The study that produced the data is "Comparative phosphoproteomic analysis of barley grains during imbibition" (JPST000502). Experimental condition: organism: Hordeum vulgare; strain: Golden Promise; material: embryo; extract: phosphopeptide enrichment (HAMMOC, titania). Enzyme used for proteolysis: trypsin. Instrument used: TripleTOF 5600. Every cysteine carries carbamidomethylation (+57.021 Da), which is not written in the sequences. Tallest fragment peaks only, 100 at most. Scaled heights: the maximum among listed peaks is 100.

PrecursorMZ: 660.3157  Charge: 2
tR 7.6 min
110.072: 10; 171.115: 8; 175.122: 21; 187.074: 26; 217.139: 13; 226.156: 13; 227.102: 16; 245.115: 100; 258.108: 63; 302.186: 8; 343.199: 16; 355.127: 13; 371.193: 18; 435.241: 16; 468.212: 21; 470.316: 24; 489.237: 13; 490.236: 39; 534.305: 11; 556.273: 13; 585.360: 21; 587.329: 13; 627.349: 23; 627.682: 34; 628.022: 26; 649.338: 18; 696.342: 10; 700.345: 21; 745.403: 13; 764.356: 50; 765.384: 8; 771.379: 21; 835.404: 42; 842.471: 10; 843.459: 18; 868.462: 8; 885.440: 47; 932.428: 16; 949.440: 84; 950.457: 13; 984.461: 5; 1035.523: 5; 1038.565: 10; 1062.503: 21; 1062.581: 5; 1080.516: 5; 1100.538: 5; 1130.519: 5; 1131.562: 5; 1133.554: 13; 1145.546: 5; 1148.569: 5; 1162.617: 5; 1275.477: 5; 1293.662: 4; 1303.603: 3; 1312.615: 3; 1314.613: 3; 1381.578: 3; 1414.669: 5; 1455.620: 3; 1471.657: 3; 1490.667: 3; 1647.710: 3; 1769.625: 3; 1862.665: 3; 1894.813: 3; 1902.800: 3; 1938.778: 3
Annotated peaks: {"y1 +R": 175.122, "y3 +M[+15.9949]I": 435.241, "y4 +V": 534.305, "y5 +D": 649.338, "y6 +D": 764.356, "y7 +A": 835.404, "y8 +N": 949.440, "y10 +AL": 1133.554, "b2 +GE": 187.074, "b3 +A": 258.108, "b4 +L": 371.193, "b6 +NA": 556.273, "y8-CH4SO": 885.440, "y8-NH3": 932.428, "b5-NH3": 468.212, "a4": 343.199}
Call: GEALNADDVM[+15.9949]IR
Match probability: 85%
Alternative assignments: GEALNADDVM[+15.9949]LR, probability 15%
Mass alone cannot separate the I and L versions.
Theoretical neutral mass: 1318.6187 Da
Explained intensity: 43%
Backbone bonds with an ion: 9 of 11
Neutral mass: 1318.617 Da